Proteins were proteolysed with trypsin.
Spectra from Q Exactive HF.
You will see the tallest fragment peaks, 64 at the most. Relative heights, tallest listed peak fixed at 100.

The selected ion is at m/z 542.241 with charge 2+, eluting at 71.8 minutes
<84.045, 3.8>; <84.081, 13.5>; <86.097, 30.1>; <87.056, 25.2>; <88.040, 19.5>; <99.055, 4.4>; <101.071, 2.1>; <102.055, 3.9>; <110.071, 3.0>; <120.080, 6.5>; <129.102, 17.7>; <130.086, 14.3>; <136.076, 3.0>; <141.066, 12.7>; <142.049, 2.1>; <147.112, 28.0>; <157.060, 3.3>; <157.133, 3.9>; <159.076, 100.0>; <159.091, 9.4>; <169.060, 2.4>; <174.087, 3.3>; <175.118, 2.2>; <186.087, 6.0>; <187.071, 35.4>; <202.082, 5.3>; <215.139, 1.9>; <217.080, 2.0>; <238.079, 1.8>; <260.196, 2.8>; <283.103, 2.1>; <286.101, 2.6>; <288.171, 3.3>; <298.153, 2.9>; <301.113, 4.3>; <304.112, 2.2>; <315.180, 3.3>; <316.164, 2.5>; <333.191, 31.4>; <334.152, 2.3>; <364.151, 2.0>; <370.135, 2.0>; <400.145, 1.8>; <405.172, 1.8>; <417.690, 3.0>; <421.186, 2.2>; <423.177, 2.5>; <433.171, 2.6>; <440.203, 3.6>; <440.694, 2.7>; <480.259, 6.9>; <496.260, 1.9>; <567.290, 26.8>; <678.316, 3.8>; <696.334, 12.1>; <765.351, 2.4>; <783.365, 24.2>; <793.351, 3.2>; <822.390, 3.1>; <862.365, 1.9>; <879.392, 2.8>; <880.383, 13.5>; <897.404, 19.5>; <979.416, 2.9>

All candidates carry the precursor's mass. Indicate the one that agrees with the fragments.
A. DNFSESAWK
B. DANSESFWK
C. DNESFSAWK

Candidate B.

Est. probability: 0.99
What each peak is: 84.05 [imm E-H2O] | 84.08 [imm K-NH3] | 87.06 [imm N] | 88.04 [a1] | 102.06 [imm E] | 120.08 [imm F] | 129.10 [y1-H2O] | 130.09 [y1-NH3] | 147.11 [y1] | 159.08 [a2] | 159.09 [imm W] | 169.06 [b2-H2O] | 174.09 [internal NS-CO] | 186.09 [internal AN] | 187.07 [b2] | 202.08 [internal NS] | 217.08 [internal SE] | 283.10 [b3-H2O] | 286.10 [internal SES-H2O] | 301.11 [b3] | 304.11 [internal SES] | 315.18 [y2-H2O] | 316.16 [y2-NH3] | 333.19 [y2] | 334.15 [internal FW] | 364.15 [internal ESF] | 370.14 [b4-H2O] | 421.19 [internal SFW] | 440.20 [y7-H2O^2+] | 440.69 [y7-NH3^2+] | 480.26 [y3] | 567.29 [y4] | 696.33 [y5] | 765.35 [y6-H2O] | 783.37 [y6] | 879.39 [y7-H2O] | 880.38 [y7-NH3] | 897.40 [y7]